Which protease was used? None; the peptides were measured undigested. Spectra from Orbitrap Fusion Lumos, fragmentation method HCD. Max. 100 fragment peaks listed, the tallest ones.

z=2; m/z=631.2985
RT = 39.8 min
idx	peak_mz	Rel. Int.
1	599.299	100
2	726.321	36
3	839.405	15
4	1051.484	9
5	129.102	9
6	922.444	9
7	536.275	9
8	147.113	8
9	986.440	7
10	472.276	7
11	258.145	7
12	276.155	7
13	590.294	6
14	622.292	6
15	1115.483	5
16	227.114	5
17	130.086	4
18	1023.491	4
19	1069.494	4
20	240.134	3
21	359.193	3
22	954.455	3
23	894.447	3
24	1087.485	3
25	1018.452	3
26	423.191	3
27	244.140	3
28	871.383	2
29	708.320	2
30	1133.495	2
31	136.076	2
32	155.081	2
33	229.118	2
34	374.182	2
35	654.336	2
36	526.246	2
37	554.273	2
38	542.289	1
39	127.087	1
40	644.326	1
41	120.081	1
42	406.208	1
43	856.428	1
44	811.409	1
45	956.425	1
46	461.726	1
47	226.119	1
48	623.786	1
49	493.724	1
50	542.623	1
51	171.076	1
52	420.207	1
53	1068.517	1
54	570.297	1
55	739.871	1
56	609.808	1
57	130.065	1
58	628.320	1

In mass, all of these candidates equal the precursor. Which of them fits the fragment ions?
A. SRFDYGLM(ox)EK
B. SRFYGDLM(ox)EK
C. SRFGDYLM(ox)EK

B; SRFYGDLM(ox)EK. Matched b and y ions: 13 for A, 15 for B and 13 for C.

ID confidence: 99%
Peak labels:
  120.081 immonium F
  129.102 y1-H2O
  130.086 y1-NH3
  136.076 immonium Y
  147.113 y1
  227.114 b2-NH3
  229.118 int DL
  244.140 b2
  258.145 y2-H2O
  276.155 y2
  359.193 y3-CH4SO
  374.182 b3-NH3
  420.207 b7^2
  423.191 y3
  472.276 y4-CH4SO
  493.724 b8^2
  536.275 y4
  554.273 b4
  599.299 prec-CH4SO^2
  622.292 prec-H2O^2
  644.326 y6-CH4SO
  708.320 y6
  726.321 b6
  811.409 a7
  839.405 b7
  871.383 y7
  922.444 b8-CH4SO
  954.455 y8-CH4SO
  986.440 b8
  1018.452 y8
  1051.484 b9-CH4SO
  1087.485 a9
  1115.483 b9